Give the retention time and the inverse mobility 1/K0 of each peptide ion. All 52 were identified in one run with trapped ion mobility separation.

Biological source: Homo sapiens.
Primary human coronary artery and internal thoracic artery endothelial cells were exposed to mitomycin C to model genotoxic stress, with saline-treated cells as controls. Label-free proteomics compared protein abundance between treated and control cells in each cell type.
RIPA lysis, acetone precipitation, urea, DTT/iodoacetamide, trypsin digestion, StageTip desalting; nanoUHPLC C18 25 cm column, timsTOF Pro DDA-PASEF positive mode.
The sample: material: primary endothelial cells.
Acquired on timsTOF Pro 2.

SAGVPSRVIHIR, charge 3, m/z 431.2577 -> 1/K0 0.733, RT 15.8 min
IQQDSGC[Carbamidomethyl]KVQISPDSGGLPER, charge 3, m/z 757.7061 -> 1/K0 0.879, RT 21.0 min
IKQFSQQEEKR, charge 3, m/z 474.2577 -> 1/K0 0.768, RT 6.8 min
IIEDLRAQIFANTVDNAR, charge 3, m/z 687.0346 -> 1/K0 0.929, RT 43.4 min
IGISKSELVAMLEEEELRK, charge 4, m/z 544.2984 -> 1/K0 0.843, RT 48.0 min
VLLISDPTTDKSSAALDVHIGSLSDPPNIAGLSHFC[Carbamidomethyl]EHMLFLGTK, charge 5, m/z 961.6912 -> 1/K0 1.121, RT 59.6 min
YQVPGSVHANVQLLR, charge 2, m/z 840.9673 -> 1/K0 1.049, RT 31.8 min
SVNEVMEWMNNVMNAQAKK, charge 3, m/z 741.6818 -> 1/K0 0.928, RT 57.2 min
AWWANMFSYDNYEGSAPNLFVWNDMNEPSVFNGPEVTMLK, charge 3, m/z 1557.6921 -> 1/K0 1.227, RT 63.6 min
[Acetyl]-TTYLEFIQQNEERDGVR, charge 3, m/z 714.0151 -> 1/K0 0.877, RT 52.4 min
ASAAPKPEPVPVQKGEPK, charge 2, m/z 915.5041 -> 1/K0 1.117, RT 10.7 min
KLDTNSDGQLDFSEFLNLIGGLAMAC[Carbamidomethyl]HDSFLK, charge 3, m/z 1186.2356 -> 1/K0 1.197, RT 64.0 min
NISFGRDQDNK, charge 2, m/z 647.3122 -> 1/K0 0.925, RT 10.8 min
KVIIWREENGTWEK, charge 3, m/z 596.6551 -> 1/K0 0.883, RT 22.5 min
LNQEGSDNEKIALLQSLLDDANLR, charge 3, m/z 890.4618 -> 1/K0 1.077, RT 58.8 min
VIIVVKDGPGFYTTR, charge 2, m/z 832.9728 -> 1/K0 1.073, RT 34.2 min
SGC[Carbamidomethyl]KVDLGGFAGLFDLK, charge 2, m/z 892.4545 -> 1/K0 1.090, RT 57.2 min
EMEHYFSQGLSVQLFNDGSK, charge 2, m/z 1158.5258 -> 1/K0 1.230, RT 48.1 min
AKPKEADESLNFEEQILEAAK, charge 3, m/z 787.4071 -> 1/K0 0.922, RT 42.5 min
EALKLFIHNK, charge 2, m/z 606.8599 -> 1/K0 0.953, RT 21.6 min
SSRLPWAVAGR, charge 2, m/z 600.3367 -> 1/K0 0.892, RT 24.9 min
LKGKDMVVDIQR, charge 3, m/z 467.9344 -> 1/K0 0.758, RT 15.9 min
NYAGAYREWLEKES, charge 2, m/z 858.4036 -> 1/K0 1.099, RT 29.5 min
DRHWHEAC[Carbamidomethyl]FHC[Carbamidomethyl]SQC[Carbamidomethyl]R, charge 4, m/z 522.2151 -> 1/K0 0.831, RT 8.4 min
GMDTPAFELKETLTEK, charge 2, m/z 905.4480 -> 1/K0 1.134, RT 38.7 min
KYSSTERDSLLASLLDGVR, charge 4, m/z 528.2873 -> 1/K0 0.827, RT 51.6 min
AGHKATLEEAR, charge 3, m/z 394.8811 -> 1/K0 0.742, RT 6.0 min
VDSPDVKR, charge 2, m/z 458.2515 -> 1/K0 0.810, RT 6.9 min
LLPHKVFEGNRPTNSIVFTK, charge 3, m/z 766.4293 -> 1/K0 0.946, RT 27.2 min
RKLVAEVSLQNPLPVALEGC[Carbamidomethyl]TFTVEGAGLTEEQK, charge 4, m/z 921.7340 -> 1/K0 1.105, RT 54.6 min
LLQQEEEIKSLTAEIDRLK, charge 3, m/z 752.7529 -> 1/K0 0.997, RT 50.8 min
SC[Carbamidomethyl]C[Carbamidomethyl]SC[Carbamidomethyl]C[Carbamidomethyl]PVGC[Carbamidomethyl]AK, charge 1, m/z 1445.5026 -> 1/K0 1.546, RT 8.1 min
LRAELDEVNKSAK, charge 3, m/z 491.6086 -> 1/K0 0.804, RT 11.8 min
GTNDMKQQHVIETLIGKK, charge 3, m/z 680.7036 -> 1/K0 0.917, RT 24.5 min
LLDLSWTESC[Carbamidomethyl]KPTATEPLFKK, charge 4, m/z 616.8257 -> 1/K0 0.867, RT 45.8 min
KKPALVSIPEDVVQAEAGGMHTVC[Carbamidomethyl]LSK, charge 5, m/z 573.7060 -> 1/K0 0.842, RT 44.2 min
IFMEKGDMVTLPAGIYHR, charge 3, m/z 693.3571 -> 1/K0 0.965, RT 41.8 min
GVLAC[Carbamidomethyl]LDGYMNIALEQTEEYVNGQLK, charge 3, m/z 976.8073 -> 1/K0 1.128, RT 63.4 min
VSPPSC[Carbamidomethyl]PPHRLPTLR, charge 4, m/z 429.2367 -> 1/K0 0.761, RT 20.3 min
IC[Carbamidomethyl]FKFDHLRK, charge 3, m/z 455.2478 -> 1/K0 0.732, RT 19.7 min
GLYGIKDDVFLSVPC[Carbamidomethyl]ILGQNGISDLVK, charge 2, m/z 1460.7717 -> 1/K0 1.439, RT 61.6 min
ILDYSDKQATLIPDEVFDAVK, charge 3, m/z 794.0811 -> 1/K0 1.047, RT 54.8 min
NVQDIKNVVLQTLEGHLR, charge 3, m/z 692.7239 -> 1/K0 0.917, RT 57.4 min
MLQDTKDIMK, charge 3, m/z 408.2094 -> 1/K0 0.696, RT 16.6 min
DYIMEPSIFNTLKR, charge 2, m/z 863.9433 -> 1/K0 1.105, RT 49.7 min
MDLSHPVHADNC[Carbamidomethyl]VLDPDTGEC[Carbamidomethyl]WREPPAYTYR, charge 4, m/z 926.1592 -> 1/K0 1.013, RT 37.4 min
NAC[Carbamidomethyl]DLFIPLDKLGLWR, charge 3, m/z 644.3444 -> 1/K0 0.833, RT 60.9 min
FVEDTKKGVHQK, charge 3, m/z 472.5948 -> 1/K0 0.763, RT 6.0 min
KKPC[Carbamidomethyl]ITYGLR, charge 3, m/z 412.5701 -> 1/K0 0.759, RT 12.4 min
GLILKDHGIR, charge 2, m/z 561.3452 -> 1/K0 0.877, RT 14.9 min
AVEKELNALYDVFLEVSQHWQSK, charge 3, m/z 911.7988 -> 1/K0 1.073, RT 62.2 min
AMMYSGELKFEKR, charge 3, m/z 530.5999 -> 1/K0 0.809, RT 22.0 min